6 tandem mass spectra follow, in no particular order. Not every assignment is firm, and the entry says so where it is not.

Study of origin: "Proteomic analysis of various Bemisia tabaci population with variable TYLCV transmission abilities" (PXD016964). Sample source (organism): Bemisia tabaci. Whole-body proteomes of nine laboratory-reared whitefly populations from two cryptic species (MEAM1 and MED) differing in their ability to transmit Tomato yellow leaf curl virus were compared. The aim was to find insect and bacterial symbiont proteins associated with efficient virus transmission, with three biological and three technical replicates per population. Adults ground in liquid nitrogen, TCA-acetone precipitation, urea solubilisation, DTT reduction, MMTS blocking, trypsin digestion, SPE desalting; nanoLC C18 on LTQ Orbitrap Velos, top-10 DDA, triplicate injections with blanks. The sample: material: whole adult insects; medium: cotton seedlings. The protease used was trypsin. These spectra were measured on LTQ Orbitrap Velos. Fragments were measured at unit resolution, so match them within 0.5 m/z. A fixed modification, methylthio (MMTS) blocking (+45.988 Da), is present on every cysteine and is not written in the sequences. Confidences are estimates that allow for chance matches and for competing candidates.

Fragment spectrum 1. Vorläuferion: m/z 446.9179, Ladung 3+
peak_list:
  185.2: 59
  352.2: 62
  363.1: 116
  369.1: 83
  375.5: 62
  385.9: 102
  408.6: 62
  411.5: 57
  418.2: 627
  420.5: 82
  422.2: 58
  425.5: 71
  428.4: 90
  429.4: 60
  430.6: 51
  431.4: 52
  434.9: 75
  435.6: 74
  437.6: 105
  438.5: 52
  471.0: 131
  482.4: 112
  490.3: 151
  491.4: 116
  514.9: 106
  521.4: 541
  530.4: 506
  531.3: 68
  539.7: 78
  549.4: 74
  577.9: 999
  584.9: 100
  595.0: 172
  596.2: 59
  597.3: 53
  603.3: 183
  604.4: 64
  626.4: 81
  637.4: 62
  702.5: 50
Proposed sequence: SPITTHVLDLSR (very high)
Calculated mass: 1337.7303 Da
Cleavages seen: 8 of 11
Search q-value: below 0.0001
Fragment assignments:
y10(2+) 577.9
y11(3+) 418.2
y9(2+) 521.4
b10-H2O(2+) 530.4
y5 603.3
y4 490.3
y8(2+) 471.0
y10(3+) 385.9
b7(2+) 369.1
y7(2+) 420.5
y11(2+) 626.4
b8(2+) 425.5
y5+i 604.4
b6 637.4
b2 185.2
y6 702.5

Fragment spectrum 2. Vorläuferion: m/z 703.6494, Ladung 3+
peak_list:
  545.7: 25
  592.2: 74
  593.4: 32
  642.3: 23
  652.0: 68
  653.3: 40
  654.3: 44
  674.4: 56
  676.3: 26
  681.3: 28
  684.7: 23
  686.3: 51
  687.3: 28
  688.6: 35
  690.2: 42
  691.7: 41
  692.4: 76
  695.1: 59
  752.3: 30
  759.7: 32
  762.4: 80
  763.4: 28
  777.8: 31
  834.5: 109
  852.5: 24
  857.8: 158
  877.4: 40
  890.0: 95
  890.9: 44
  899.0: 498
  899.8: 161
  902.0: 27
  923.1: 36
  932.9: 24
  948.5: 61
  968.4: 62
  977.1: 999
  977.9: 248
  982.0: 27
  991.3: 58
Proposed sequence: GVGVENCHYLNDGLWQMK (very high)
Calculated mass: 2107.9278 Da
Cleavages seen: 8 of 17
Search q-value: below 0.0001
Fragment assignments:
y16(2+) 977.1
y14(2+) 899.0
y13(2+) 834.5
y14-H2O(2+) 890.0
y6 762.4
y4 592.2
y15(2+) 948.5
y8 991.3
y7 877.4
y4+i 593.4
y6+i 763.4

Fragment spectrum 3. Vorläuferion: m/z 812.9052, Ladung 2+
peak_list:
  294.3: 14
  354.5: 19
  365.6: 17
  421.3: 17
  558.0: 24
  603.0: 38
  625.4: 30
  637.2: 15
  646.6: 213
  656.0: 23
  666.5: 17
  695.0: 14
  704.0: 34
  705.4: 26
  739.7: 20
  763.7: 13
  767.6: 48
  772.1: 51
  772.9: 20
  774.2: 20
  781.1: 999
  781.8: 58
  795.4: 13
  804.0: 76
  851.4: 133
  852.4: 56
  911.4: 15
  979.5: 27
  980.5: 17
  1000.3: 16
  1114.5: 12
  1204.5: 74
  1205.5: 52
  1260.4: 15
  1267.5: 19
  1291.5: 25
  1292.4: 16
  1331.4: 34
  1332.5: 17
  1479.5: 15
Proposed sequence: M(+15.99)ADSPQKPEFLAFK (very high)
Calculated mass: 1623.7967 Da
Cleavages seen: 7 of 13
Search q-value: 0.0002
Fragment assignments:
y11(2+) 646.6
y7 851.4
precursor-H2O(2+) 804.0
y10 1204.5
y7+i 852.4
y10+i 1205.5
y10(2+) 603.0
b12 1331.4
y12(2+) 704.0
y5 625.4
y8 979.5
y11 1291.5
b7 774.2
b12+i 1332.5
y8+i 980.5
b9 1000.3
y11+i 1292.4

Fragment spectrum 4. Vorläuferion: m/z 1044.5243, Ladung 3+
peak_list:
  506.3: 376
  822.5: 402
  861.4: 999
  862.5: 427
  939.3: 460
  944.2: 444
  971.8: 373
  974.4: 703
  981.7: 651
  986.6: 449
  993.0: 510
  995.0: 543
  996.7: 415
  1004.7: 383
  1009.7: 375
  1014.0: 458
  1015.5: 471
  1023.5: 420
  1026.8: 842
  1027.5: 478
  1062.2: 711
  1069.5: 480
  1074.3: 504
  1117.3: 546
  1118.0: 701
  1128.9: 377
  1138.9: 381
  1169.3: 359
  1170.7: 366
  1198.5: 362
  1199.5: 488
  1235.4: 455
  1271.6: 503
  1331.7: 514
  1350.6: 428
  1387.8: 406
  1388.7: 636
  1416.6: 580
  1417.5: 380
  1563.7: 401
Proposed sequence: DNIQEDALYQVNNLIDSLVINLQM(+15.99)DPK (high)
Calculated mass: 3130.5492 Da
Cleavages seen: 6 of 26
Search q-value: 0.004
Fragment assignments:
y7 861.4
y8 974.4
y12 1388.7
y19(2+) 1117.3
y7+i 862.5
y4 506.3
y17(2+) 971.8

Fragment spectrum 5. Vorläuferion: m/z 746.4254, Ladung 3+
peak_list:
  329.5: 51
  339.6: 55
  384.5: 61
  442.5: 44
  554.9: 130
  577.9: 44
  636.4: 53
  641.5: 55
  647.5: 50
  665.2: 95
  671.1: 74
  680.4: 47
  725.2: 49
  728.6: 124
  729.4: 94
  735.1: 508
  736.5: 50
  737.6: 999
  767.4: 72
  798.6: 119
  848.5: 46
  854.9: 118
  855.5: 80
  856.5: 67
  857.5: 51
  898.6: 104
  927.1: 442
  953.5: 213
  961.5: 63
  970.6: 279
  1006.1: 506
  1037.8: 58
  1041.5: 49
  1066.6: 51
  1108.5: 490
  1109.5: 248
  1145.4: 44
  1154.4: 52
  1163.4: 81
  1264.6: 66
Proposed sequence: no confident match

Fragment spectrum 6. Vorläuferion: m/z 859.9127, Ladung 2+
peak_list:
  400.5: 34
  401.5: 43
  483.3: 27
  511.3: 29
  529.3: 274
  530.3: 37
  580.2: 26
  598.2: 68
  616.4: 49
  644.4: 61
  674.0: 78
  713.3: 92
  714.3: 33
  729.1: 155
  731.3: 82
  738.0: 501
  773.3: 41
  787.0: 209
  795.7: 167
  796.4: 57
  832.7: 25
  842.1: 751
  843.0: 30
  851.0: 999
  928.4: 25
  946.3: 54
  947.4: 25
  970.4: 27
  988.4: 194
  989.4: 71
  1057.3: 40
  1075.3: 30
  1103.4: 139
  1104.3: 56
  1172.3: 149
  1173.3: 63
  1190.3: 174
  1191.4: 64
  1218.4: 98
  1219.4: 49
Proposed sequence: QNGSEPVEFDENILK (low)
Fragment assignments:
precursor-H2O(2+) 851.0
y14-H2O(2+) 787.0
b9 988.4
y14(2+) 795.7
b10 1103.4
y6-H2O 713.3
y6 731.3
y5-H2O 598.2
b10+i 1104.3
y5 616.4
a10 1075.3
b9-H2O 970.4